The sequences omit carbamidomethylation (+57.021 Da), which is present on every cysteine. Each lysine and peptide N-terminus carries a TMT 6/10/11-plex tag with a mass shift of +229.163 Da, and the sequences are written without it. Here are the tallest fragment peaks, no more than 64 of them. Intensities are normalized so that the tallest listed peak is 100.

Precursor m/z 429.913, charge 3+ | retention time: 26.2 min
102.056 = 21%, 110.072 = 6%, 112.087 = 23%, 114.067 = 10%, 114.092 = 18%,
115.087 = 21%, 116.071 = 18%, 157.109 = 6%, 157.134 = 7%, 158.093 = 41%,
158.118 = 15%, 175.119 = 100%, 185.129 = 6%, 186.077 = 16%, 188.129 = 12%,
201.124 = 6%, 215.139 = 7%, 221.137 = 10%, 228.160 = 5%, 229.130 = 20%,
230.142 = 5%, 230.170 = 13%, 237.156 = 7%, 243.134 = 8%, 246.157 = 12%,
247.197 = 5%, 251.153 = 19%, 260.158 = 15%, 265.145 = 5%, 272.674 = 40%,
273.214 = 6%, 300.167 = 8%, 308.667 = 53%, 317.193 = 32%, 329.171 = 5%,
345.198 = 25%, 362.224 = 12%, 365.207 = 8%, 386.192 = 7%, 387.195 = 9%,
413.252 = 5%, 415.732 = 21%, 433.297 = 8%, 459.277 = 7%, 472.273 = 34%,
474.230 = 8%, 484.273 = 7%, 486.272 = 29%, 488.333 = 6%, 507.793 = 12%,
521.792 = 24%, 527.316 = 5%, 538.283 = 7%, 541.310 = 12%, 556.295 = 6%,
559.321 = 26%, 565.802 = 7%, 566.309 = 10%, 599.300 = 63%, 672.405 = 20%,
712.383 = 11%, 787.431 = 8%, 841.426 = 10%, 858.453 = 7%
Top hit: DRDLELAAR, near certain, 99%
Chemical formula: C51[13C]4H95N16[15N]O18
Explained intensity: 65%
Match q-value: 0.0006
From protein: Trafficking protein, kinesin binding 2 (Trak2, Q6P9N8)
Residues: 123-131
Order taken from the database: none
Fragment assignments:
* 175.12 = y1
* 599.30 = b3-NH3
* 308.67 = b3++
* 158.09 = y1-NH3
* 472.27 = y8++
* 317.19 = y3
* 486.27 = b6++
* 559.32 = y5
* 345.20 = b1
* 521.79 = b7++
* 112.09 = Imm-R-NH3
* 102.06 = Imm-E
* 672.41 = y6
* 229.13 = y2-NH3
* 251.15 = b2++
* 230.17 = tag ion
* 541.31 = y5-H2O
* 246.16 = y2
* 712.38 = b4-NH3
* 841.43 = b5-NH3
* 243.13 = internal-LE
* 365.21 = b4++
* 300.17 = y3-NH3
* 787.43 = y7
* 858.45 = b5
* 484.27 = b2-NH3
* 215.14 = internal-LE-CO
* 157.13 = internal-LA-CO
* 185.13 = internal-LA
* 157.11 = y1-H2O
* 413.25 = y4-NH3

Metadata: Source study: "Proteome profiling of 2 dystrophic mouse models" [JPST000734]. The origin of the sample is Mus musculus. Proteins were digested with trypsin. Instrument = Q Exactive; fragmentation = HCD.